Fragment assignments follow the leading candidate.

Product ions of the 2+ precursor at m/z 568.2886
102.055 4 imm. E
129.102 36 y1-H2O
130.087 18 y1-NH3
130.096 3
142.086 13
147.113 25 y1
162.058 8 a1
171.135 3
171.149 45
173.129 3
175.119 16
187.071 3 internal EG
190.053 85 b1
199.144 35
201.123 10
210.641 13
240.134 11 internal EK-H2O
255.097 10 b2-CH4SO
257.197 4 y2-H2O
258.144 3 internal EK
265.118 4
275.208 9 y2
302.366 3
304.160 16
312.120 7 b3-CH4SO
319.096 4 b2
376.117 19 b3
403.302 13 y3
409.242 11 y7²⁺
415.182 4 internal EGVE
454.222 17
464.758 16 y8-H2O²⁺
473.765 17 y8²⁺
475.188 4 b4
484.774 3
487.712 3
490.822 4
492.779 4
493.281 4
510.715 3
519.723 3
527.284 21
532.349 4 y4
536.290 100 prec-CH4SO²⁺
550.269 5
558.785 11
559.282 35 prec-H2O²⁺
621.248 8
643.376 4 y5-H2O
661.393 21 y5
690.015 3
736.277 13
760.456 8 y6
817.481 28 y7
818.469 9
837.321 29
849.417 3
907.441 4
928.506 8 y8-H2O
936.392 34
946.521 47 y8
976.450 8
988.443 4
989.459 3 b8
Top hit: (+42.01)-M(+15.99)EGVEEKKK, almost certain
PTMs: acetylation on the N-terminus and oxidation on M1
Calculated monoisotopic mass: 1134.5591 Da
From protein: Large ribosomal subunit protein uL30 (RPL7, P18124)
Organism: Homo sapiens
Observed mass: 1134.563 Da
Order not shown by the fragments: none

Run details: The sample was taken from Homo sapiens. Experimental condition: material: cultured breast cancer cells. Proteolysis was carried out with trypsin. The experiment used HCD for fragmentation.